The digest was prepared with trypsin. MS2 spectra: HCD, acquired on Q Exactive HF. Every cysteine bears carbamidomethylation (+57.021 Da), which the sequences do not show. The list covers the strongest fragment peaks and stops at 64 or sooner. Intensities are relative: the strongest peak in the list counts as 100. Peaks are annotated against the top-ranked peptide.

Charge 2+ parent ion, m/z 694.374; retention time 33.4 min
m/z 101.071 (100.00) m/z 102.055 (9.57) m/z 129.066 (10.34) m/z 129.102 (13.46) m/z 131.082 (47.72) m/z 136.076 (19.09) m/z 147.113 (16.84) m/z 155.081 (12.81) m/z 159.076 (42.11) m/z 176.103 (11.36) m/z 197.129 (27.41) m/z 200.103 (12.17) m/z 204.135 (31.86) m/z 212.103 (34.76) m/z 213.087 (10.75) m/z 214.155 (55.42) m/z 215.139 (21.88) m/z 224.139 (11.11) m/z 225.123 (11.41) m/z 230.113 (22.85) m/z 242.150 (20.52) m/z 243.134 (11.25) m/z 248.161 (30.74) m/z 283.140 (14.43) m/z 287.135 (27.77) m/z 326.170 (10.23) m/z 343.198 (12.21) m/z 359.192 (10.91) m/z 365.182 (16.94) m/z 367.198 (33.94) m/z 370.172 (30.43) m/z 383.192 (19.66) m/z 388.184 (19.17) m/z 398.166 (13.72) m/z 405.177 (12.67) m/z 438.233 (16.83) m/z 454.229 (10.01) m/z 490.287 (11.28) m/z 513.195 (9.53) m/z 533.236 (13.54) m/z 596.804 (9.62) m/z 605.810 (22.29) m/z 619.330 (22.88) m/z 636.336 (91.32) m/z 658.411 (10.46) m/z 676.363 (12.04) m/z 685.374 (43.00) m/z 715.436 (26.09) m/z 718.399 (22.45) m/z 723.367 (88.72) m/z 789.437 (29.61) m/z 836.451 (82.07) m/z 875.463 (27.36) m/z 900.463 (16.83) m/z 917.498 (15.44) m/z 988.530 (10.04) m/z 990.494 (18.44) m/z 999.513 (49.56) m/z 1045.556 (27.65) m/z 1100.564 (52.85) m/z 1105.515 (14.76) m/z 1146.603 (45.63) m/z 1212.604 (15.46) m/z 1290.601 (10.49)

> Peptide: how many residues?
Peptide length = 13 residues.

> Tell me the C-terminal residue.
Residue: lysine (K).

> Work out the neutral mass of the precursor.
M = (m/z − 1.00728) × 2 = 1386.733 Da.

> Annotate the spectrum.
101.071 = a(1); 102.055 = immonium E; 129.102 = y(1)-H2O; 147.113 = y(1); 212.103 = int TGA-H2O; 214.155 = a(2); 224.139 = b(2)-H2O; 225.123 = b(2)-NH3; 230.113 = int TGA; 242.150 = b(2); 248.161 = y(2); 326.170 = b(3)-NH3; 343.198 = b(3); 359.192 = y(3)-H2O; 383.192 = b(4)-NH3; 454.229 = b(5)-NH3; 490.287 = y(4); 619.330 = y(5); 685.374 = parent-H2O++; 718.399 = y(6); 789.437 = y(7); 900.463 = y(8)-NH3; 917.498 = y(8); 988.530 = y(9); 1045.556 = y(10); 1146.603 = y(11)

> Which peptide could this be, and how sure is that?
{"QLTGAQAVELETK": "99%"}